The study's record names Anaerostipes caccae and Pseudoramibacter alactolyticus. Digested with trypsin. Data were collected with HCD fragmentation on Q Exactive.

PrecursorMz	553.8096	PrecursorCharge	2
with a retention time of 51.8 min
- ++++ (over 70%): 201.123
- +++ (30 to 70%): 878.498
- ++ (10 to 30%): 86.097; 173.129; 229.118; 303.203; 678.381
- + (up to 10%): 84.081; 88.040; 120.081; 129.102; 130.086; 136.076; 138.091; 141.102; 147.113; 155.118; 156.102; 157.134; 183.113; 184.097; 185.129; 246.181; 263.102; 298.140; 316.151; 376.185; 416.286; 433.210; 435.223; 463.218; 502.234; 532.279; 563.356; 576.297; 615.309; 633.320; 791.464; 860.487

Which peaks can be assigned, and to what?
147.11: y1 +K
246.18: y2 +V
303.20: y3 +G
416.29: y4 +L
563.36: y5 +F
678.38: y6 +D
791.46: y7 +I
878.50: y8 +S
229.12: b2 +DL
316.15: b3 +S
129.10: y1-H2O
130.09: y1-NH3
860.49: y8-H2O
298.14: b3-H2O
88.04: a1
201.12: a2
263.10: internal-DF
376.19: internal-IDF
433.21: internal-DFLG
463.22: internal-SIDF
84.08: imm K-NH3
86.10: imm L/I
120.08: imm F

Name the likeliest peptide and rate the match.
DLSIDFLGVK
Estimated confidence: very high

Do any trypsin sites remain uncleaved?
It has none.

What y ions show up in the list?
y1, y2, y3, y4, y5, y6, y7 and y8.